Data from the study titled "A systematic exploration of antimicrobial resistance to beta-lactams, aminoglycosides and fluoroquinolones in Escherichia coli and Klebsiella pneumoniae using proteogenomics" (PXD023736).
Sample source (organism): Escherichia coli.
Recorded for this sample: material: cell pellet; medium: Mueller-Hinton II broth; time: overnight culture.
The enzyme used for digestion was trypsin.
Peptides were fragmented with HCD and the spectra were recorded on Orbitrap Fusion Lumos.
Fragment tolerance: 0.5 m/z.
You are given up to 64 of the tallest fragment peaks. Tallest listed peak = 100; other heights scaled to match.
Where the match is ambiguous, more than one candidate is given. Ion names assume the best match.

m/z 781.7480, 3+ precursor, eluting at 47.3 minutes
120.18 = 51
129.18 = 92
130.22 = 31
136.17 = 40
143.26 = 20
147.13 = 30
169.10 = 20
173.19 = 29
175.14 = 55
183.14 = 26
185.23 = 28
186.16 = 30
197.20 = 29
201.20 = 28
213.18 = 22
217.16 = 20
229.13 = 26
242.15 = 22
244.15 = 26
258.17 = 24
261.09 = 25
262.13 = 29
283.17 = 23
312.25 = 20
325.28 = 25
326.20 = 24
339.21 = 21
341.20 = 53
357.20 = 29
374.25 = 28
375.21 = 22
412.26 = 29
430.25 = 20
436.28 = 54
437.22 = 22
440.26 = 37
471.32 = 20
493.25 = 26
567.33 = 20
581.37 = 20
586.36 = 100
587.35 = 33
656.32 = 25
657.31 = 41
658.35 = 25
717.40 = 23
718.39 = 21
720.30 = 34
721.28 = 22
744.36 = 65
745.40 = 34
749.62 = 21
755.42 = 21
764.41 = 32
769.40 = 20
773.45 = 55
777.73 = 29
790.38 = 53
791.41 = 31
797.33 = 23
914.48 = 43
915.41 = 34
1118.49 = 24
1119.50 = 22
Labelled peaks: immonium F = 120.18, y1-H2O = 129.18, immonium Y = 136.17, y1 = 147.13, b3++ = 186.16, y2-NH3 = 229.13, b2 = 242.15, y3-NH3 = 357.20, y3 = 374.25, b9++ = 493.25, y5 = 586.36, y5 isotope = 587.35, y6 = 657.31, y7 = 744.36, y7 isotope = 745.40, y15++ = 777.73, b7 = 790.38, b7 isotope = 791.41, y9 = 914.48, y11 = 1118.49
Shortlist:
* LKEYNAAPPLQGFGISAPDQVK (prob. 0.99)
Modified residues: none | Chemical formula: C107H167N27O32 | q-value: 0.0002 | Taxon: Escherichia coli | Measured neutral mass: 2342.222 Da